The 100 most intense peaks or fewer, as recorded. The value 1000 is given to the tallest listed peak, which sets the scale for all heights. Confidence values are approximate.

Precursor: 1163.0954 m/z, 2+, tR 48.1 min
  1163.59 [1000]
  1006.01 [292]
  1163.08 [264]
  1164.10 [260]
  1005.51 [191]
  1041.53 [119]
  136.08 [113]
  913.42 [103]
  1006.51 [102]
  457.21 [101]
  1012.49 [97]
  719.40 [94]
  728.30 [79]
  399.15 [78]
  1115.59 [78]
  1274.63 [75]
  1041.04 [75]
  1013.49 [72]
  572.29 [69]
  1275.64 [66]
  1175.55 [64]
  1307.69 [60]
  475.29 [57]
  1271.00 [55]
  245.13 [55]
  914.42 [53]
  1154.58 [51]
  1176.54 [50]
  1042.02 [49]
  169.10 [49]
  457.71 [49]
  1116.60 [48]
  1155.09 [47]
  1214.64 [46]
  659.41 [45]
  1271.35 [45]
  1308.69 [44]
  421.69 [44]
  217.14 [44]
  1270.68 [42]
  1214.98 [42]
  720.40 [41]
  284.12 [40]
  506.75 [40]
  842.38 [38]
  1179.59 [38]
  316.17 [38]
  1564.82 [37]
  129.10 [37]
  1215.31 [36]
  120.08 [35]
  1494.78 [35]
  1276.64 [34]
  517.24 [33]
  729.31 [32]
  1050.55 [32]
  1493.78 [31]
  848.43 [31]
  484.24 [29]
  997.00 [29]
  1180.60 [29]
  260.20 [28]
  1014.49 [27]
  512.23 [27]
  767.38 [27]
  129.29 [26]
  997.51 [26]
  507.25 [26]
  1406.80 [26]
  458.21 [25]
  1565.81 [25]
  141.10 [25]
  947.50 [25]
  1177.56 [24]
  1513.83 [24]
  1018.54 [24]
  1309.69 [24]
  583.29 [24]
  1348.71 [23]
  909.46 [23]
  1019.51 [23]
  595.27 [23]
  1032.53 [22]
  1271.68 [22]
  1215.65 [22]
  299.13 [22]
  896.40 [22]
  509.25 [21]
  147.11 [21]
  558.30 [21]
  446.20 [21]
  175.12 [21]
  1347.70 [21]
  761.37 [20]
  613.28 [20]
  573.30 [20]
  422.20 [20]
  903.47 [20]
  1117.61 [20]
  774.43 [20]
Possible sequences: {"MLAPSNFASVKEFEDALSQLK": "firm, 99%"}
Mods: none
Formula: C104H165N25O33S
Mass error: +1.7 ppm
Intensity explained: 31%
Bond coverage: 13 of 20
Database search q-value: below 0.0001
From protein: Uncharacterized protein (Amuc_1731, B2UMJ3)
Precursor neutral mass: 2324.176 Da
Order not fixed by the main ion series: M1-L2, P4-F7, S9-V10, A16-L17, S18-Q19
Peak assignments:
1006.01,y(18)++ isotope
1005.51,y(18)++
1041.53,y(19)++ isotope
1006.51,y(18)++ 2nd isotope
1041.04,y(19)++
1307.69,y(11)+
475.29,y(4)+
245.13,b(2)+
1154.58,precursor-NH3++
1042.02,y(19)++ 2nd isotope
1155.09,precursor-NH3++ isotope
659.41,y(6)+
1308.69,y(11)+ isotope
217.14,a(2)+
1179.59,y(10)+
316.17,b(3)+
1564.82,y(14)+
129.10,y(1)-H2O+
120.08,immonium F
1494.78,y(13)+ isotope
517.24,int PSNFA
1050.55,y(9)+
1493.78,y(13)+
997.00,y(18)-NH3++
1180.60,y(10)+ isotope
260.20,y(2)+
767.38,b(14)-H2O++
997.51,y(18)-NH3++ isotope
1309.69,y(11)+ 2nd isotope
1032.53,y(9)-H2O+
299.13,int PSN
147.11,y(1)+
761.37,b(7)+
903.47,y(8)+
774.43,y(7)+

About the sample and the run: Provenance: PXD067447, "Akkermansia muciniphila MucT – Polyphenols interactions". The sample was prepared from Akkermansia muciniphila ATCC BAA-835. Conditions of this sample: strain: MucT (ATCC BAA-835); material: cells; medium: basal medium; treatment: vehicle control; time: 21 h. Digested with trypsin. Instrument = Orbitrap Exploris 480; fragmentation = HCD.